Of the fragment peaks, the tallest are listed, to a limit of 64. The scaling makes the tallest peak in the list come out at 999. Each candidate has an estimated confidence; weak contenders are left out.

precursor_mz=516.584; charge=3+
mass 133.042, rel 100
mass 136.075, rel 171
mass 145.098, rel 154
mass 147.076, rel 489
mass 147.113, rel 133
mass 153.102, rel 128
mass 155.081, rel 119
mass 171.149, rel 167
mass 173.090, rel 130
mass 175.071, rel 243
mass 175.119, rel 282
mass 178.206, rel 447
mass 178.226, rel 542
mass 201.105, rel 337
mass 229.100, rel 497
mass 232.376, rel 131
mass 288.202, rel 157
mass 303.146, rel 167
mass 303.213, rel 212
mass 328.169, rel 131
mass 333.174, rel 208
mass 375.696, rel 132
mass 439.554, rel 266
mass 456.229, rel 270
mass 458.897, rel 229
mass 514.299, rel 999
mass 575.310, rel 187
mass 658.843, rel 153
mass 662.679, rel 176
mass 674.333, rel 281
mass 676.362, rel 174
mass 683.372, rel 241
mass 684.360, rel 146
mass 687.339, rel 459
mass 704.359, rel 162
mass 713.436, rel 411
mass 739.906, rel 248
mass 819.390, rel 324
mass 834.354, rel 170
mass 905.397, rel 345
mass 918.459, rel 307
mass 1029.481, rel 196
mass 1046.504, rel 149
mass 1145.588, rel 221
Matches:
  SSPMVQVDEK[GG]GEK 98%
PTMs: a diglycine remnant of ubiquitin on K10
Elemental formula: C63H106N18O25S
Calculated monoisotopic mass: 1546.7297 Da
Bond coverage: 9 of 12
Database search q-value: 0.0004
Protein: La-related protein 4 (LARP4, Q71RC2)
Observed mass: 1546.730 Da
Order taken from the database: P3-M4, G11-E12
Identified fragments:
147.076 a2
147.113 y1
175.071 b2
328.169 internal-PMV
333.174 y3
456.229 internal-PMVQ
575.310 y4
687.339 y11^2+
704.359 y5
819.390 y6
918.459 y7
1029.481 y8-NH3
1046.504 y8
1145.588 y9

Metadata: Species: Homo sapiens. Recorded for this sample: strain: HEK293T; material: cells; genotype: mysterin ATPase mutant (K2426A/K2775A) overexpression; extract: K-ε-GG ubiquitin remnant peptide enrichment. Digestion enzyme: trypsin. How were the spectra acquired? On Orbitrap Fusion Lumos, using HCD.